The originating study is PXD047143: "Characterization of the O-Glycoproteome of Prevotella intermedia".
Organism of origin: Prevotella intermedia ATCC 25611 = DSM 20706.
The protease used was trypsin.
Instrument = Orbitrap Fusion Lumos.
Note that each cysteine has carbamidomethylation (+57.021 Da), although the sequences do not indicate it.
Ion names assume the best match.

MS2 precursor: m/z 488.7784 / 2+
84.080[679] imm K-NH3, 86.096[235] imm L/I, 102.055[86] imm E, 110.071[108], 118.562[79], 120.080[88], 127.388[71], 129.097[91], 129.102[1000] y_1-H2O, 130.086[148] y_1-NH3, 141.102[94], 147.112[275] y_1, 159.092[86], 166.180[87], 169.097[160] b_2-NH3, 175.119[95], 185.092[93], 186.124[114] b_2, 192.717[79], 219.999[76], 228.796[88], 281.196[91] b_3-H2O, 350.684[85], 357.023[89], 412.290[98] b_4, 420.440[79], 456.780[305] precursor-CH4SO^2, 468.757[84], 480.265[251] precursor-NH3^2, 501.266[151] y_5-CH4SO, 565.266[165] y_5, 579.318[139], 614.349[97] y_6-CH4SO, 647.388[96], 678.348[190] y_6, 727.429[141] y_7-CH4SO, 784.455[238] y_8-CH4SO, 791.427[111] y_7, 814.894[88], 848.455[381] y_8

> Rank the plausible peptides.
KGLIAAM[Oxidation]EK
Certainty: 99%
Runners-up: none in contention

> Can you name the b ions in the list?
b2 and b4.

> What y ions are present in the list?
y1, y5, y6, y7 and y8.

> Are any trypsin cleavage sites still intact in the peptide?
Missed cleavage count: 1; located after K1.

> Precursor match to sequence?
Calculated m/z 488.7784 implies an error of -0.1 ppm.